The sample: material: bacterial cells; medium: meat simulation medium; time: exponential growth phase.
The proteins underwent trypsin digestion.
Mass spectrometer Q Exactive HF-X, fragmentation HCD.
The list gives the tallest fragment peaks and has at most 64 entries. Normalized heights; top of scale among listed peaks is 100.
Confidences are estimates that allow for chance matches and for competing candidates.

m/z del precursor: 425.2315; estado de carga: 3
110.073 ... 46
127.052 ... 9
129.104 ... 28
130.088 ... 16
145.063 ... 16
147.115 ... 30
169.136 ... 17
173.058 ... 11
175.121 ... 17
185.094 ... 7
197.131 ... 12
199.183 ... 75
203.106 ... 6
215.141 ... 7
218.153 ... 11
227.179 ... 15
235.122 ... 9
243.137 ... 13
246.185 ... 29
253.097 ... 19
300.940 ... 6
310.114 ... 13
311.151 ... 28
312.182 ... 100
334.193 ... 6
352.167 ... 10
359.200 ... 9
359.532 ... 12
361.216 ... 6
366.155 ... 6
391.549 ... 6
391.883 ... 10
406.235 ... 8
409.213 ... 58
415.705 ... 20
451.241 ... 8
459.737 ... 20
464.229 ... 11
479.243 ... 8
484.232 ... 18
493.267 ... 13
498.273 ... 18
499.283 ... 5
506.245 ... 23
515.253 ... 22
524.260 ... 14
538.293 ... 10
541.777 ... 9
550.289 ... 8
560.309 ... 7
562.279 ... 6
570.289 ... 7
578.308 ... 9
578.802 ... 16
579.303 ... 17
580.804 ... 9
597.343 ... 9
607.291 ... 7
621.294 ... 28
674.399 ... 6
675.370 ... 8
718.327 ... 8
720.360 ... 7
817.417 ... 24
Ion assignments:
m/z 312.182: y2
m/z 199.183: a2
m/z 409.213: y7++
m/z 110.073: imm. H
m/z 311.151: y5++
m/z 621.294: y5
m/z 817.417: y7
m/z 506.245: PVHGD internal
m/z 515.253: y9-H2O++
m/z 459.737: y8++
m/z 253.097: DH internal
m/z 484.232: y4
m/z 169.136: PV-CO internal
m/z 175.121: y1
m/z 145.063: GD-CO internal
m/z 227.179: b2
m/z 524.260: y9++
m/z 243.137: IE internal
m/z 197.131: PV internal
m/z 173.058: GD internal
m/z 580.804: y10++
m/z 550.289: b10++
m/z 720.360: y6
m/z 215.141: IE-CO internal
m/z 334.193: PVH internal
Peptide candidates:
  IIETPVHGDHR, very strong, 99%
Modifications: none; Monoisotopic mass: 1272.6575 Da; Precursor mass error: +11.9 ppm; Backbone bonds with an ion: 9 of 10; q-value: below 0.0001; Measured neutral mass: 1272.673 Da; Residues the ladder does not order: G8-D9